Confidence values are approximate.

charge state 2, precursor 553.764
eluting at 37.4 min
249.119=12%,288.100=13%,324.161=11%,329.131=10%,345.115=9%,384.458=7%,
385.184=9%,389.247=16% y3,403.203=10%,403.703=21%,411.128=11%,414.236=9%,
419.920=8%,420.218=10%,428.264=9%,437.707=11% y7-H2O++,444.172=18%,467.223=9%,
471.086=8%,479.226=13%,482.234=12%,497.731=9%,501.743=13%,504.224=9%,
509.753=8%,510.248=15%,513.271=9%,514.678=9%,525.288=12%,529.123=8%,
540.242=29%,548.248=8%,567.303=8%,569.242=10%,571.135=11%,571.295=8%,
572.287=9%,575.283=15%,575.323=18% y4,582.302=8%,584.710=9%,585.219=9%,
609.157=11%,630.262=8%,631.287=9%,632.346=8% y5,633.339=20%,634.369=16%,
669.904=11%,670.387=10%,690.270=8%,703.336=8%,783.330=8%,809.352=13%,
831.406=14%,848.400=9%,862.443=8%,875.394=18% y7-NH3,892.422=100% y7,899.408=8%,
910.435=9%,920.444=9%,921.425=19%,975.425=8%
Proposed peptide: DVN[-17.0265]YGWITR
Confidence: 50%
Alternatives: none

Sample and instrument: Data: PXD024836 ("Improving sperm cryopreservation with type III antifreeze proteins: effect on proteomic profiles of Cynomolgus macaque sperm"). Cleaved with trypsin. The experiment used timsTOF Pro as its mass spectrometer.